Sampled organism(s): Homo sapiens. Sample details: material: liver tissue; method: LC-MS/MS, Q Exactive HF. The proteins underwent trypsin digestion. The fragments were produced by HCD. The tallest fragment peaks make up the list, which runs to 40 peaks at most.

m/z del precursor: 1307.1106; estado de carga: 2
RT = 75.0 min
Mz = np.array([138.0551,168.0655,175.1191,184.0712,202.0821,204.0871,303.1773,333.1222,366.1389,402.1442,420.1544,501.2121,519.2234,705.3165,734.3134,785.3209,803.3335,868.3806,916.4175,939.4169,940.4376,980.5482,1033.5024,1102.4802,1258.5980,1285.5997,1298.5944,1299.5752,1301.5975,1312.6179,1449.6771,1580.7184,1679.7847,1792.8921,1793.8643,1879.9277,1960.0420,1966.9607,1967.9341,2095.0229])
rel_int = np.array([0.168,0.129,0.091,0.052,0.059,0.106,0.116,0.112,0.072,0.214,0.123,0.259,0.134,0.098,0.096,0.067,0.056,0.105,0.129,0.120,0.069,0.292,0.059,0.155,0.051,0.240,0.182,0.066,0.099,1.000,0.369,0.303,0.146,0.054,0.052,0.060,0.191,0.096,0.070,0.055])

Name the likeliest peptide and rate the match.
(carb)-SAMSVQSSLVMHPIYAYGSEEQR, very high, 99%

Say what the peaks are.
- 175.12: y1
- 184.07: b2-18
- 202.08: b2
- 303.18: y2
- 333.12: b3
- 402.14: b4-18
- 420.15: b4
- 501.21: b5-18
- 519.22: b5
- 705.32: y6
- 734.31: b7
- 803.33: b8-18
- 868.38: y7
- 916.42: b9-18
- 939.42: y8
- 1033.50: b10
- 1102.48: y9
- 1298.59: p-17^2
- 1301.60: b12
- 1312.62: y11
- 1449.68: y12
- 1580.72: y13
- 1679.78: y14

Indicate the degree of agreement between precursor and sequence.
The calculated m/z equals 1307.1072; accordingly, the error equals +2.6 ppm.

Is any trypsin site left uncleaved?
There are none.

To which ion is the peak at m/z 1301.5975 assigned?
m/z 1301.5975 = b12; the first 12 residues (SAMSVQSSLVMH), charge 1+.

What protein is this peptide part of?
Glutaryl-CoA dehydrogenase, mitochondrial (GCDH, Q92947), residues 139 to 161.